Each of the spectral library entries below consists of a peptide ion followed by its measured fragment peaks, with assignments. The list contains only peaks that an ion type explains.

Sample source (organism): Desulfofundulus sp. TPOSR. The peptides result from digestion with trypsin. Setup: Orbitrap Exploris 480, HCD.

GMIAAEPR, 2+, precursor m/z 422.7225
```
157.134;638 (IA-CO internal)
161.075;2390 (a2)
175.120;444 (y1)
185.129;751 (IA internal)
189.070;2149 (b2)
255.146;1093 (y2-NH3)
272.173;4243 (y2)
302.154;907 (b3)
328.690;241 (y6²⁺)
401.216;452 (y3)
472.253;3975 (y4)
543.290;10000 (y5)
656.375;4184 (y6)
```
Confidence: secure, 99%

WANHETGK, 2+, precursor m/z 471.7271
```
129.103;3364 (y1-H2O)
130.087;1505 (y1-NH3)
147.113;1619 (y1)
159.092;9683 (Imm-W)
186.125;808 (y2-H2O)
204.135;1427 (y2)
230.130;2303 (a2)
252.111;679 (NH internal)
258.125;1168 (b2)
305.183;1586 (y3)
343.168;1035 (y6²⁺)
378.688;1028 (y7²⁺)
381.153;782 (NHE internal)
434.228;1181 (y4)
463.214;10000 (prec-NH3²⁺)
571.285;1501 (y5)
621.245;1644 (b5-NH3)
638.271;661 (b5)
668.305;989 (y6-NH3)
685.330;4309 (y6)
722.292;1176 (b6-NH3)
738.358;611 (y7-H2O)
756.367;6475 (y7)
779.316;1906 (b7-NH3)
796.345;698 (b7)
```
Confidence: secure, 99%

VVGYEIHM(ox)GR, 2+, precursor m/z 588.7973
```
158.093;1834 (y1-NH3)
171.150;10000 (a2)
175.119;5634 (y1)
199.146;3445 (b2)
232.140;1728 (y2)
457.729;1734 (y8-CH4SO²⁺)
489.727;5151 (y8²⁺)
507.259;1715 (y9-CH4SO²⁺)
516.232;3253 (y4)
539.268;3475 (y9²⁺)
629.327;3582 (y5)
758.357;2730 (y6)
978.453;8764 (y8)
```
Confidence: secure, 99%